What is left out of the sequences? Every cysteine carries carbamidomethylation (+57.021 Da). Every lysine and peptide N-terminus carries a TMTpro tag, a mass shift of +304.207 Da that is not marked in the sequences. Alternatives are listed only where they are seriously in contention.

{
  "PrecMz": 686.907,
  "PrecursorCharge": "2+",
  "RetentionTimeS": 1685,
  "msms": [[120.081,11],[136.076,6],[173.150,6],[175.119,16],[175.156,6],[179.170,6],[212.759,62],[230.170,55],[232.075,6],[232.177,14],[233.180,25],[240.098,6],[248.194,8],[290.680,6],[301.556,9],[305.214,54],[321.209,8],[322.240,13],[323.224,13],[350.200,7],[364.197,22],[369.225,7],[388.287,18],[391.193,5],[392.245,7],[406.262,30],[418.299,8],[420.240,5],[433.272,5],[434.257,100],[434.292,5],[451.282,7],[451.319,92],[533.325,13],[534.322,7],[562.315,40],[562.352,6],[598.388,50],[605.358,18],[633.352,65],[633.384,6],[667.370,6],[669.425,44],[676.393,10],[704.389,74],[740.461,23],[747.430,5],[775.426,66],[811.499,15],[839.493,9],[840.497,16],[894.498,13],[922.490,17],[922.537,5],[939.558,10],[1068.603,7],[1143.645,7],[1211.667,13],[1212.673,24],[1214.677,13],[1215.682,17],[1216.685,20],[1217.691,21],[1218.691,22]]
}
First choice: EQAAAFK, firm
Modified residues: only the fixed ones | Formula: C50[13C]14H103N11[15N]4O17 | Calculated monoisotopic mass: 1371.8007 Da | Intensity explained: 58% | Cleavages seen: 6 of 6 | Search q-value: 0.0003 | Protein match: ATP-dependent RNA helicase DHX29 (Dhx29, D3ZHW0) | Location: 274-280 | Species: Rattus norvegicus
Fragment annotation:
  120.081 Imm-F
  305.214 whole tag
  406.262 a1
  434.257 b1
  434.292 y1-NH3
  451.319 y1
  534.322 a2
  562.315 b2
  598.388 y2
  605.358 a3
  633.352 b3
  669.425 y3
  676.393 a4
  704.389 b4
  740.461 y4
  747.430 a5
  775.426 b5
  811.499 y5
  894.498 a6
  922.490 b6
  922.537 y6-NH3
  939.558 y6

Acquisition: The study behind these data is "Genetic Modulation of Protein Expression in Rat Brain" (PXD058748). Biological source: Rattus norvegicus. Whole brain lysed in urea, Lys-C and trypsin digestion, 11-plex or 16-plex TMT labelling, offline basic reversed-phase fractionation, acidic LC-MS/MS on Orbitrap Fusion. Conditions of this sample: material: whole brain. Digestion enzyme: trypsin. The peptide ions were fragmented by HCD; the mass spectrometer was Orbitrap Fusion.